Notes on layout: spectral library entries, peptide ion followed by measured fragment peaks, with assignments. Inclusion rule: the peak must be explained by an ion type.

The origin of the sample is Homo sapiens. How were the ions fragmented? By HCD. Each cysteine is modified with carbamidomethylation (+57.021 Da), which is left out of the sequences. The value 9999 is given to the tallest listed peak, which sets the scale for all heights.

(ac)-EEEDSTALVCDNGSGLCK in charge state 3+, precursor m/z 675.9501
- 144.066:3742 (a1)
- 147.113:2312 (y1)
- 172.060:7480 (b1)
- 241.082:2210 (internal EE-H2O)
- 259.092:2108 (internal EE)
- 301.103:1645 (b2)
- 307.143:3911 (y2)
- 356.107:1545 (internal EED-H2O)
- 374.121:1629 (internal EED)
- 375.151:940 (internal DSTA)
- 420.229:839 (y3)
- 477.250:2033 (y4)
- 505.709:1117 (y9++)
- 545.171:1183 (b4)
- 564.282:1224 (y5)
- 621.303:3354 (y6)
- 718.318:1165 (y7-NH3)
- 735.343:3449 (y7)
- 786.273:1589 (b7-H2O)
- 833.347:1153 (y8-NH3)
- 850.369:4077 (y8)
- 992.392:702 (y9-H2O)
- 993.374:1689 (y9-NH3)
- 1010.402:9999 (y9)
- 1109.474:4855 (y10)
- 1222.556:2118 (y11)
- 1293.593:1025 (y12)
Estimated confidence: 0.99